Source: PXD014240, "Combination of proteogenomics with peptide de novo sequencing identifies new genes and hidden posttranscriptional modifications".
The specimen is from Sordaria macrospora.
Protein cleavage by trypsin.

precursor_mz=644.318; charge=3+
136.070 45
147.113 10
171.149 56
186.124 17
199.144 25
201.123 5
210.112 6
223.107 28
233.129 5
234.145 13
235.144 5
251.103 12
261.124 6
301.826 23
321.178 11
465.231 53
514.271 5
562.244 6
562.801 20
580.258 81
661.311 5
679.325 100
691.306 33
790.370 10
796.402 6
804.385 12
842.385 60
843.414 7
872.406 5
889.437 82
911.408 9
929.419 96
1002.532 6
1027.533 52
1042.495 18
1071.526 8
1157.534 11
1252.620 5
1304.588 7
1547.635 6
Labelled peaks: y1+ at 147.113 | y2+ at 234.145 | y3+ at 321.178 | y5+ at 465.231 | y6+ at 580.258 | y7+ at 679.325 | y8+ at 842.385 | y9+ at 929.419 | y10+ at 1042.495 | y11+ at 1157.534 | y12+ at 1304.588 | b2+ at 199.144 | b8+ at 889.437 | b9+ at 1002.532 | b11+ at 1252.620 | y6-H2O+ at 562.244 | y7-H2O+ at 661.311 | y9-H2O+ at 911.408 | b8-NH3+ at 872.406 | a2+ at 171.149 | int(GK) at 186.124 | int(IS) at 201.123 | int(SY-CO) at 223.107 | int(SY) at 251.103
First choice: VVGKNEFDISYVDGSSSK (0.99)
Modified residues: none | Molecular formula: C84H131N21O31 | Monoisotopic mass: 1929.9320 Da | Share of listed intensity explained: 74% | Protein: Probable aspartic-type endopeptidase OPSB (SMACR_00494, A0A8S8ZWZ0) | Protein positions: 122-139 | Species: Sordaria macrospora | Precursor neutral mass: 1929.932 Da